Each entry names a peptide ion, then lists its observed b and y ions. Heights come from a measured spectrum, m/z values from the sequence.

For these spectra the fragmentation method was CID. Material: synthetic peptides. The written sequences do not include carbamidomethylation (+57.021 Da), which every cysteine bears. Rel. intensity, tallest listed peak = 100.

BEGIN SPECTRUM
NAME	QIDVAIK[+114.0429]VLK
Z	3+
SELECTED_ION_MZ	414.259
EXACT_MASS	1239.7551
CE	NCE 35
130.602:14 y2²⁺
147.113:40 y1
242.150:9 b2
260.197:69 y2
301.205:72 y4²⁺
357.177:8 b3
357.747:93 y5²⁺
359.265:100 y3
393.266:48 y6²⁺
441.756:9 b7²⁺
442.800:24 y7²⁺
456.245:27 b4
491.290:6 b8²⁺
500.313:36 y8²⁺
527.282:40 b5
547.832:15 b9²⁺
556.856:5 y9²⁺
601.403:85 y4
640.366:40 b6
714.487:23 y5
785.524:6 y6
981.573:1 b8
END SPECTRUM

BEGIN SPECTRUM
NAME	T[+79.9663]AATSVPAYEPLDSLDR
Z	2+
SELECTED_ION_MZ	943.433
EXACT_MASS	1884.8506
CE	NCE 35
324.096:2 b3
425.143:3 b4
490.262:5 y4
605.289:2 y5
611.244:4 b6
638.314:5 y11²⁺
687.849:3 y12²⁺
781.888:7 y14²⁺
815.426:21 y7
817.407:5 y15²⁺
1071.439:2 b10
1107.532:5 y9
1178.569:2 y10
1275.622:100 y11
1374.690:6 y12
1461.722:3 y13
1562.770:3 y14
END SPECTRUM

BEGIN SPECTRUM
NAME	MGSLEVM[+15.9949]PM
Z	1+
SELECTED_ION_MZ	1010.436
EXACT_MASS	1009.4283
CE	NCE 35
394.146:18 y3
493.215:5 y4
518.228:6 b5
617.296:12 b6
622.258:1 y5
735.342:2 y6
764.332:100 b7
861.384:6 b8
END SPECTRUM

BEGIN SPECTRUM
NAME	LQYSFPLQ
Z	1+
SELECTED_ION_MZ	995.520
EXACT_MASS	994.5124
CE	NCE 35
357.213:100 y3
405.213:2 b3
492.245:1 b4
504.282:28 y4
591.314:11 y5
639.314:45 b5
736.366:8 b6
754.377:28 y6
849.451:32 b7
END SPECTRUM

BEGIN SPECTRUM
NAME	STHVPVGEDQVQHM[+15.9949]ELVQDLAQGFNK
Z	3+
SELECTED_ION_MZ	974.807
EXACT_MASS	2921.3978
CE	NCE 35
326.146:4 b3
425.214:8 b4
465.246:1 y4
664.341:2 y6
777.425:4 y7
823.404:2 y14²⁺
892.452:1 y8
902.420:3 b16²⁺
951.954:3 b17²⁺
1000.997:2 y17²⁺
1020.511:3 y9
1058.510:2 y18²⁺
1073.497:3 b19²⁺
1119.579:3 y10
1130.039:2 b20²⁺
1151.542:4 y20²⁺
1165.558:3 b21²⁺
1229.587:3 b22²⁺
1232.663:2 y11
1249.603:100 y22²⁺
1258.098:2 b23²⁺
1299.137:9 y23²⁺
1331.632:1 b24²⁺
1388.653:2 b25²⁺
END SPECTRUM

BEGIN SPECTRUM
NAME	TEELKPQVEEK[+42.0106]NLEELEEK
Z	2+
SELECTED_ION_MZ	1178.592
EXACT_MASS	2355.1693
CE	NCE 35
360.140:19 b3
405.198:4 y3
473.224:28 b4
518.282:12 y4
527.774:1 b9²⁺
601.319:8 b5
647.325:15 y5
677.348:3 b11²⁺
698.372:2 b6
734.370:2 b12²⁺
776.367:11 y6
790.912:2 b13²⁺
826.430:7 b7
855.433:2 b14²⁺
878.436:20 y14²⁺
889.451:10 y7
919.955:1 b15²⁺
925.499:14 b8
942.483:45 y15²⁺
976.497:3 b16²⁺
1003.494:16 y8
1041.018:4 b17²⁺
1054.542:31 b9
1063.547:2 y17²⁺
1105.539:4 b18²⁺
1183.584:2 b10
1302.642:14 y10
1353.690:13 b11
1431.685:25 y11
1467.733:6 b12
1530.753:8 y12
1580.817:6 b13
1658.812:2 y13
1709.859:7 b14
1755.865:100 y14
1838.902:4 b15
1883.960:1 y15
1951.986:3 b16
END SPECTRUM

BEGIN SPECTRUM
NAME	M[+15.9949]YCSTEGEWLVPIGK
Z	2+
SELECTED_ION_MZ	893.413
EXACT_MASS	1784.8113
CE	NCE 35
414.271:96 y4
471.137:4 b3
513.340:11 y5
626.424:5 y6
788.259:5 b6
812.503:9 y7
845.280:2 b7
941.545:2 y8
974.323:4 b8
998.567:12 y9
1127.609:5 y10
1160.402:5 b9
1228.657:4 y11
1273.486:13 b10
1315.689:7 y12
1372.555:100 b11
1475.720:5 y13
1582.692:5 b13
1639.713:1 b14
END SPECTRUM

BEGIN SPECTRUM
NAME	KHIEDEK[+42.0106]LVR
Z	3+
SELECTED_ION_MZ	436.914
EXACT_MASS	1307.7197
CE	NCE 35
175.119:35 y1
194.139:3 y3²⁺
254.648:3 b4²⁺
266.161:8 b2
274.187:55 y2
279.192:22 y4²⁺
312.161:27 b5²⁺
343.713:31 y5²⁺
376.682:24 b6²⁺
379.245:33 b3
387.271:100 y3
401.227:17 y6²⁺
461.735:66 b7²⁺
465.748:12 y7²⁺
508.288:20 b4
518.277:28 b8²⁺
522.290:15 y8²⁺
557.377:41 y4
567.811:12 b9²⁺
590.820:9 y9²⁺
623.315:26 b5
686.420:15 y5
752.357:10 b6
801.446:7 y6
922.463:3 b7
1035.547:2 b8
END SPECTRUM

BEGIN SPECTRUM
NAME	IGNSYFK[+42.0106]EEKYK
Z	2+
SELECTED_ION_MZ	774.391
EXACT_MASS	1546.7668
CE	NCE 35
285.156:4 b3
310.176:22 y2
372.188:5 b4
438.271:17 y3
491.237:2 b8²⁺
507.269:6 y7²⁺
535.251:3 b5
567.314:19 y4
588.800:5 y8²⁺
619.806:4 b10²⁺
632.316:20 y9²⁺
682.320:9 b6
689.338:100 y10²⁺
696.356:22 y5
701.338:10 b11²⁺
717.849:92 y11²⁺
852.425:4 b7
866.462:44 y6
981.468:7 b8
1013.530:68 y7
1110.510:16 b9
1176.594:33 y8
1238.605:13 b10
1263.626:13 y9
1377.668:3 y10
1401.668:19 b11
1434.690:2 y11
END SPECTRUM

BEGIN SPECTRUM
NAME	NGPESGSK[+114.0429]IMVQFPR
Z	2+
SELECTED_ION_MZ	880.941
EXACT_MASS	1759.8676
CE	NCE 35
269.124:1 b3
272.172:13 y2
398.167:5 b4
419.240:40 y3
485.199:9 b5
542.221:7 b6
547.299:67 y4
558.261:7 b10²⁺
610.334:4 y9²⁺
629.253:8 b7
638.845:2 y10²⁺
646.367:58 y5
682.361:18 y11²⁺
745.359:33 b13²⁺
746.882:40 y12²⁺
777.408:100 y6
793.885:10 b14²⁺
795.409:67 y13²⁺
823.920:45 y14²⁺
871.390:5 b8
890.492:49 y7
984.474:31 b9
1115.515:18 b10
1132.630:19 y8
1214.583:41 b11
1219.662:22 y9
1276.683:15 y10
1342.642:33 b12
1363.715:23 y11
1489.710:13 b13
1492.758:10 y12
END SPECTRUM

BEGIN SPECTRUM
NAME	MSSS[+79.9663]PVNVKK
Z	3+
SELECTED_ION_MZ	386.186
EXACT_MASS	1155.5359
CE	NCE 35
219.080:4 b2
244.663:2 y4²⁺
275.208:1 y2
342.724:13 y6²⁺
374.276:10 y3
426.223:2 y7²⁺
469.739:8 y8²⁺
473.110:1 b4
488.319:6 y4
505.722:1 b9²⁺
513.255:100 y9²⁺
684.440:3 y6
END SPECTRUM

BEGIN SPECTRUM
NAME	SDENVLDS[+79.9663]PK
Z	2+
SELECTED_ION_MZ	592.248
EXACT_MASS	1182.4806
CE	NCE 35
203.066:11 b2
244.166:9 y2
332.109:11 b3
369.675:2 y6²⁺
411.164:39 y3
446.152:11 b4
491.218:10 y8²⁺
526.191:59 y4
545.220:49 b5
548.732:15 y9²⁺
639.275:100 y5
658.304:13 b6
738.343:20 y6
773.331:17 b7
852.386:33 y7
940.330:3 b8
981.429:28 y8
1037.382:2 b9
END SPECTRUM

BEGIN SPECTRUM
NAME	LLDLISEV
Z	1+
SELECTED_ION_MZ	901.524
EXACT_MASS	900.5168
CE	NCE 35
334.161:1 y3
342.202:28 b3
447.245:4 y4
455.286:42 b4
560.329:3 y5
568.370:65 b5
655.403:22 b6
675.356:4 y6
784.445:100 b7
END SPECTRUM